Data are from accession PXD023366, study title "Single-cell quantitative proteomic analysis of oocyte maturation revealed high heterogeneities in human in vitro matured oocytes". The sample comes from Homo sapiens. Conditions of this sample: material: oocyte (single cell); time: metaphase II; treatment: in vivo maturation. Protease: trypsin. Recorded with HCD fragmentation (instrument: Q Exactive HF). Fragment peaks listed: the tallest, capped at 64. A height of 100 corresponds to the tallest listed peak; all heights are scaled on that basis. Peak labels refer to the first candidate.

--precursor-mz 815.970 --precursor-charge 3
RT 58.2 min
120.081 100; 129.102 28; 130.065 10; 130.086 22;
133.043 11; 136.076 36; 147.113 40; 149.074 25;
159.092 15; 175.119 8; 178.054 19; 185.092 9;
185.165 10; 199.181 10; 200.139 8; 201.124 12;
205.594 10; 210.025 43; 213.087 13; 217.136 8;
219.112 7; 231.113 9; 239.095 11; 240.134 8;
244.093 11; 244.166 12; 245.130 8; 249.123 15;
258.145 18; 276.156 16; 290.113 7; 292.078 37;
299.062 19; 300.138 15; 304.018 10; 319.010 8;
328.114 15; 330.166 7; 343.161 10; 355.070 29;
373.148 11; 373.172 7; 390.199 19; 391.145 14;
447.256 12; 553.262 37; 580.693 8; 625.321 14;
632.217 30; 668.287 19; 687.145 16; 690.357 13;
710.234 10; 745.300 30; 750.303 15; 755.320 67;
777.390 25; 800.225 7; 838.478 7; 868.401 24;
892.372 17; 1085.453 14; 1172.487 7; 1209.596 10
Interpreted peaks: 147.113 y1, 276.156 y2, 390.199 y3, 553.262 y4, 668.287 y5, 755.320 y6, 868.401 y7, 1085.453 y9, 1172.487 y10, 750.303 y13 2+, 292.078 b2, 391.145 b3, 687.145 b5, 800.225 b6, 129.102 y1-H2O, 130.086 y1-NH3, 258.145 y2-H2O, 373.172 y3-NH3, 185.092 int. PD-CO, 201.124 int. IS, 213.087 int. PD, 217.136 int. FP-CO, 244.093 int. NE, 245.130 int. FP, 328.114 int. PDD, 120.081 Imm-F, 133.043 Imm-C(cam), 136.076 Imm-Y
Rank 1: MC(cam)VENIFPDDSGC(cam)ISDYNEK with an iron(III) ion in place of three protons (+52.911 Da); the site is not settled
ID confidence: 90%
Precursor neutral mass: 2444.888 Da